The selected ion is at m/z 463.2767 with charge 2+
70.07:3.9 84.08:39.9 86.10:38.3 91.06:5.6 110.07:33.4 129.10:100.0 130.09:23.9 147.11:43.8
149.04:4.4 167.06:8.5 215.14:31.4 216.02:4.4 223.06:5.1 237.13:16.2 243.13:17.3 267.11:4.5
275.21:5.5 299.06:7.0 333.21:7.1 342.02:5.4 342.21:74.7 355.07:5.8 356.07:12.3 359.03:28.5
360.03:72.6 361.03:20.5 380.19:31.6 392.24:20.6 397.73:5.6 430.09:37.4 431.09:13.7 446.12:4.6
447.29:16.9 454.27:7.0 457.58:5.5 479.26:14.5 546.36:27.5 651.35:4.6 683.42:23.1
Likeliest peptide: LEHVATKK
Reliability: 0.99
Calculated monoisotopic mass: 924.5393 Da
Precursor error: -0.5 ppm
Matched intensity: 68%
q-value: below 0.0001
Neutral mass: 924.539 Da
Fragment matches:
84.08 → imm K-NH3
86.10 → imm L/I
110.07 → imm H
129.10 → y1-H2O+
130.09 → y1-NH3+
147.11 → y1+
215.14 → a2+
237.13 → HV internal
243.13 → b2+
267.11 → EH internal
275.21 → y2+
333.21 → y6-H2O++
342.21 → y6++
380.19 → b3+
397.73 → y7-H2O++
447.29 → y4+
454.27 → prec-H2O++
479.26 → b4+
546.36 → y5+
651.35 → b6+
683.42 → y6+

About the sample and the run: The sample was prepared from Nasonia vitripennis. Digestion protease: trypsin. Acquired on Q Exactive HF.